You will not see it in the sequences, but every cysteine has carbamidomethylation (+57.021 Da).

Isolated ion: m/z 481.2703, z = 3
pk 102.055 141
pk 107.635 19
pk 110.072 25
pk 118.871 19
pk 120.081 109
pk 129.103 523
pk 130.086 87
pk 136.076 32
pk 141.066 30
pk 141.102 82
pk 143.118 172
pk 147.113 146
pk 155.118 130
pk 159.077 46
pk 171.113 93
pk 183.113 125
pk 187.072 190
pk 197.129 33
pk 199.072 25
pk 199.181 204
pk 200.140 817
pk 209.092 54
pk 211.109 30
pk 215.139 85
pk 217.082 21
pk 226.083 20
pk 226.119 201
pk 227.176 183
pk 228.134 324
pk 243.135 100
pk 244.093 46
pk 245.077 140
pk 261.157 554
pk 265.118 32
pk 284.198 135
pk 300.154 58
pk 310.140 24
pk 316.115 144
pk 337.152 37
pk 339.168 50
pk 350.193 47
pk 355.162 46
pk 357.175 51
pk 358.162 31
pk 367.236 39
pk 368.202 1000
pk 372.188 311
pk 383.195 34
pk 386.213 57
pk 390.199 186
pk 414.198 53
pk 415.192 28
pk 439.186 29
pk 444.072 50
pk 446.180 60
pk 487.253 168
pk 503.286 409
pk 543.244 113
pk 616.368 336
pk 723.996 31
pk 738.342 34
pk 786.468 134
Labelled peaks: 147.113 (y1 +K), 261.157 (y2 +N), 390.199 (y3 +E), 503.286 (y4 +L), 616.368 (y5 +L), 786.468 (y7 +GI), 228.134 (b2 +NI), 414.198 (b4 +AD), 543.244 (b5 +E), 129.103 (y1-H2O), 130.086 (y1-NH3), 372.188 (y3-H2O), 211.109 (b2-NH3), 200.140 (a2), 143.118 (internal-IG-CO), 159.077 (internal-AD-CO), 171.113 (internal-IG), 187.072 (internal-AD), 199.181 (internal-IL-CO), 215.139 (internal-EI-CO), 217.082 (internal-DE-CO), 226.083 (internal-EN-H2O), 227.176 (internal-IL), 243.135 (internal-EI), 244.093 (internal-EN), 245.077 (internal-DE), 284.198 (internal-IGI), 300.154 (internal-IAD), 316.115 (internal-ADE), 358.162 (internal-DEI), 102.055 (imm(E))
Leading candidate: NIADEIGILLENK (firm, 99%)
Modified residues: none; Elemental formula: C63H108N16O22; Matched intensity: 68%; Bond coverage: 9 of 12; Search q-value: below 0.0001; From protein: Uncharacterized protein (HMPREF9195_01617, A0AA87NTY4)

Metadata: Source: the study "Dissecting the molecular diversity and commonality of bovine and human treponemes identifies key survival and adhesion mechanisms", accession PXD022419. Recorded for this sample: material: cell pellet. Proteins were proteolysed with trypsin. Data acquired on Q Exactive.